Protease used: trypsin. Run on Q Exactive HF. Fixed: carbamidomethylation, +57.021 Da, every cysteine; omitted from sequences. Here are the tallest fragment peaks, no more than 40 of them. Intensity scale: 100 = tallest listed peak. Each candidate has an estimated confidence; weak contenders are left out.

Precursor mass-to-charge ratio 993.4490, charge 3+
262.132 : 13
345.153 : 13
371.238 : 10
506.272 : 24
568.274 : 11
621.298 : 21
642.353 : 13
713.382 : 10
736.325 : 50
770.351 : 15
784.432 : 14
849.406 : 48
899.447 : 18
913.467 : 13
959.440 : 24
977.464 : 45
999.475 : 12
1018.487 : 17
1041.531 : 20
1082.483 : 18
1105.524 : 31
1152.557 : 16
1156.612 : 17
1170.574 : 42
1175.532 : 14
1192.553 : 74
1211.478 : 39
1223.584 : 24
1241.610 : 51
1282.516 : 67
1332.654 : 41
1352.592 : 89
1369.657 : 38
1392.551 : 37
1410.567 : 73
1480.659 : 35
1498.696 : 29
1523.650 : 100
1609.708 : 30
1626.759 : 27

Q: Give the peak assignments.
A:
mz,ion
506.27,y4
621.30,y5
736.33,y6
849.41,y7
913.47,b8
977.46,y8
1041.53,b9
1105.52,y9
1152.56,b10-18
1170.57,b10
1175.53,y10-17
1192.55,y10
1223.58,b11-18
1241.61,b11
1352.59,y11
1369.66,b12
1480.66,y12
1498.70,b13
1626.76,b14

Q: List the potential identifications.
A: {"ELLLSGHYQEAQEQCSQQIDDLMSR": 0.99}

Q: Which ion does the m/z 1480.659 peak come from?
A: m/z 1480.659 is assigned as y12, that is, the last 12 residues (QCSQQIDDLMSR), charge 1+.

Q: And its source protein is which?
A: Uncharacterized protein (PPAR00522_LOCUS5921, A0A7S0YCV1, Polytomella parva), residues 298 to 322.

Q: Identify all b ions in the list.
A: b8, b9, b10, b11, b12, b13 and b14.

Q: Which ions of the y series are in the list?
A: y4, y5, y6, y7, y8, y9, y10, y11 and y12.